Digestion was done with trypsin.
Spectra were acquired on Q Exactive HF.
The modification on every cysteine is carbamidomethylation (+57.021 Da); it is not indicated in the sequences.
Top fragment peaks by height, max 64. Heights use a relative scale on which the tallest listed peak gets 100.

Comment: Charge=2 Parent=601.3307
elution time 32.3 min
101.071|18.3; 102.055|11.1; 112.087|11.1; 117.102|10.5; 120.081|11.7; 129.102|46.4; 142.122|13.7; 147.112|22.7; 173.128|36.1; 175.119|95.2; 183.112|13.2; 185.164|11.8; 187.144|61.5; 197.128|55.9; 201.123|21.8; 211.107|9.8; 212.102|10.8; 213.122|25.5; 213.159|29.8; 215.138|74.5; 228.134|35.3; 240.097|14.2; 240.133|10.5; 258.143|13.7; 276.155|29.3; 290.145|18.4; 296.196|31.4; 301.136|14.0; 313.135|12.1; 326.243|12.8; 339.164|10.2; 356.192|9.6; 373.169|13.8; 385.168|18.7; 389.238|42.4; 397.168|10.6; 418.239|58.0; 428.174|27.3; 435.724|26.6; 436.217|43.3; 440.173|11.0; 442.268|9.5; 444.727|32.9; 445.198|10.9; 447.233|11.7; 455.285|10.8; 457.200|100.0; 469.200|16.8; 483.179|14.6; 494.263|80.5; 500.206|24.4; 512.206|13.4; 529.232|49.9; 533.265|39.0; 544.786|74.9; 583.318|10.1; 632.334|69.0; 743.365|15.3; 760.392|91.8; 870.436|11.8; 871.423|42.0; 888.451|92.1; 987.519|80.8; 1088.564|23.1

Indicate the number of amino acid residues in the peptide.
10 residues long.

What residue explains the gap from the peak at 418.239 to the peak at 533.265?
Gap 115.026: aspartate (D), residue mass 115.027.

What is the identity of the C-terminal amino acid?
The residue is arginine (R).

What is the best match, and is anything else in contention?
ITVQQVDKN(+0.98)R
Confidence: confident
Alternatives: none

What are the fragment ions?
| m/z | ion |
|---|---|
| 101.071 | Imm-Q |
| 112.087 | Imm-R-NH3 |
| 173.128 | int. TV-CO |
| 175.119 | y1 |
| 183.112 | int. TV-H2O |
| 187.144 | a2 |
| 197.128 | b2-H2O |
| 201.123 | int. TV |
| 215.138 | b2 |
| 228.134 | int. VQ |
| 290.145 | y2 |
| 296.196 | b3-H2O |
| 356.192 | int. VQQ |
| 418.239 | y3 |
| 435.724 | y7-H2O^2+ |
| 436.217 | y7-NH3^2+ |
| 442.268 | b4 |
| 444.727 | y7^2+ |
| 494.263 | y8^2+ |
| 533.265 | y4 |
| 544.786 | y9^2+ |
| 632.334 | y5 |
| 743.365 | y6-NH3 |
| 760.392 | y6 |
| 870.436 | y7-H2O |
| 871.423 | y7-NH3 |
| 888.451 | y7 |
| 987.519 | y8 |
| 1088.564 | y9 |

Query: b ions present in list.
b2 and b4.

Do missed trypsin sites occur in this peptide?
Missed cleavage count: 1; located after K8.

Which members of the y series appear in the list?
y1, y2, y3, y4, y5, y6, y7, y8 and y9.